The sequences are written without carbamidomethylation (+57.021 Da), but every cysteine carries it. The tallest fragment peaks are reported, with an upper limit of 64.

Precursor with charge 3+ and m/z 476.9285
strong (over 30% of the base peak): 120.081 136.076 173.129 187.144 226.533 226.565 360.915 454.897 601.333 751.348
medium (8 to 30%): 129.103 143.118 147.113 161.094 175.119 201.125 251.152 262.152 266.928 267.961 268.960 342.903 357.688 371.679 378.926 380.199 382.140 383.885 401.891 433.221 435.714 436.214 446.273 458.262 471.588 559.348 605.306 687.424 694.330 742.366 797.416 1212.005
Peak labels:
175.119  y1
262.152  y2
446.273  y4
559.348  y5
687.424  y6
605.306  b5
742.366  b6
435.714  b7^2
136.076  Imm-Y
436.214  b7^2 13C
Top hit: IRDYGHQILASR
Probability: 99%
PTMs: none; Elemental formula: C62H101N21O18; Monoisotopic mass: 1427.7633 Da; Intensity explained: 19%; Backbone bonds with an ion: 6 of 11; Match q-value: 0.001; Precursor neutral mass: 1427.764 Da

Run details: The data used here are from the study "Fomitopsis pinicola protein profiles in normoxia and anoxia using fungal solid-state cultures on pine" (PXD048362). Source species: Fomitopsis pinicola. The peptides result from digestion with trypsin. Instrument: Orbitrap Exploris 480.